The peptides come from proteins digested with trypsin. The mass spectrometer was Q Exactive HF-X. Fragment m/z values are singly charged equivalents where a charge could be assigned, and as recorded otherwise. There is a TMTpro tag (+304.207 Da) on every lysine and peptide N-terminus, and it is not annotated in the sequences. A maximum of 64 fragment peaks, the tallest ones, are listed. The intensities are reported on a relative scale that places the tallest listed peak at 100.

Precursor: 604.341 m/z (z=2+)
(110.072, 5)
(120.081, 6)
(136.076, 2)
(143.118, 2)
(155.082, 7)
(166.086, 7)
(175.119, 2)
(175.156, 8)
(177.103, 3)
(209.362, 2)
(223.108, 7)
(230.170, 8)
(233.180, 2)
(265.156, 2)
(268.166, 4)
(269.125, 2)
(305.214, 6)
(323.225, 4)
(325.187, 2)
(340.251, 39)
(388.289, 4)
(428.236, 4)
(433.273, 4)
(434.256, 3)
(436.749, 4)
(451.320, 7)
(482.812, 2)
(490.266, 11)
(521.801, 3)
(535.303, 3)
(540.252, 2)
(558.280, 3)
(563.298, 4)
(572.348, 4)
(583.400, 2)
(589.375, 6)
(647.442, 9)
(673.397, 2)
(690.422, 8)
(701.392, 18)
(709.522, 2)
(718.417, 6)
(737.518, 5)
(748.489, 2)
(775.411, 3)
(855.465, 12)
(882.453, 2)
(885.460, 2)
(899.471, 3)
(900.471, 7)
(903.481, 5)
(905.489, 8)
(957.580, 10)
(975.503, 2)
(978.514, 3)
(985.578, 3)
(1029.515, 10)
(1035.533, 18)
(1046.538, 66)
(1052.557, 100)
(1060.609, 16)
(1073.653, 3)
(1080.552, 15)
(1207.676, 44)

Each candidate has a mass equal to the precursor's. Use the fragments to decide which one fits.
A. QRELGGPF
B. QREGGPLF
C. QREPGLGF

The answer is C. The number of matched b and y ions is 7 for A, 7 for B and 10 for C.

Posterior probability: 98%
Ion assignments:
mz,ion
1207.676,prec
701.392,b3-NH3
855.465,b5-NH3
490.266,y5
957.580,a6
690.422,a3
223.108,y2
166.086,y1
120.081,immonium F
305.214,intact tag
718.417,b3
589.375,b2
428.236,b5-NH3^2
572.348,b2-NH3
433.273,b1
436.749,b5^2
985.578,b6
521.801,b7^2
775.411,y7